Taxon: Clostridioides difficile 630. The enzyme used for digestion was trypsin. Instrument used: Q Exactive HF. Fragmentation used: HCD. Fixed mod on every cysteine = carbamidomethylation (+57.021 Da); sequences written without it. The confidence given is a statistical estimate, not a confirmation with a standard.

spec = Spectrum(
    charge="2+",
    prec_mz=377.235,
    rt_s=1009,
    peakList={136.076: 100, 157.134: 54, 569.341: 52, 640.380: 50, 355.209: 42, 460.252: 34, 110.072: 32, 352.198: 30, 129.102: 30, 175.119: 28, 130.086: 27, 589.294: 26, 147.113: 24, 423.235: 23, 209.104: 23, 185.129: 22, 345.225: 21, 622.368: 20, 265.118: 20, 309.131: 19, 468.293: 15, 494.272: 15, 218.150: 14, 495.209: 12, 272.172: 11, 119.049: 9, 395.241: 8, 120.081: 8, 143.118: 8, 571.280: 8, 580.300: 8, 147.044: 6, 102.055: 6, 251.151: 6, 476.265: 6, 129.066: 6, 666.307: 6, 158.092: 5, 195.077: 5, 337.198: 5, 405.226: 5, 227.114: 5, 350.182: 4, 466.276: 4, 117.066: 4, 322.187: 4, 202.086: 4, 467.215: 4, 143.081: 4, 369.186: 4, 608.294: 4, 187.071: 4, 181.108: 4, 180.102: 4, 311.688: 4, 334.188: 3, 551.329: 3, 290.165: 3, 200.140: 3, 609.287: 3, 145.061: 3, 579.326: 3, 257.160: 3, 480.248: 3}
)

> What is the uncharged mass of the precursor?
752.455 Da. Working: subtract the proton mass 1.00728 from the m/z, then multiply by 2.

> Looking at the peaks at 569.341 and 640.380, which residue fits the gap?
The interval measures 71.039 and matches alanine (A), residue mass 71.037.

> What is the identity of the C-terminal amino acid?
Lysine, symbol K.

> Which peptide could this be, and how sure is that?
LATLHAK
Confidence in the match: very strong
Other possibilities: -

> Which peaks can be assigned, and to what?
147.113: y1, 218.150: y2, 355.209: y3, 468.293: y4, 569.341: y5, 640.380: y6, 185.129: b2, 129.102: y1-H2O, 130.086: y1-NH3, 200.140: y2-H2O, 337.198: y3-H2O, 551.329: y5-H2O, 622.368: y6-H2O, 311.688: y6-H2O²⁺, 157.134: a2, 322.187: internal-LHA, 334.188: internal-TLH-H2O, 352.198: internal-TLH, 423.235: internal-ATLH, 110.072: imm(H)

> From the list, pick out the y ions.
y1, y2, y3, y4, y5 and y6.

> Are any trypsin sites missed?
There are none.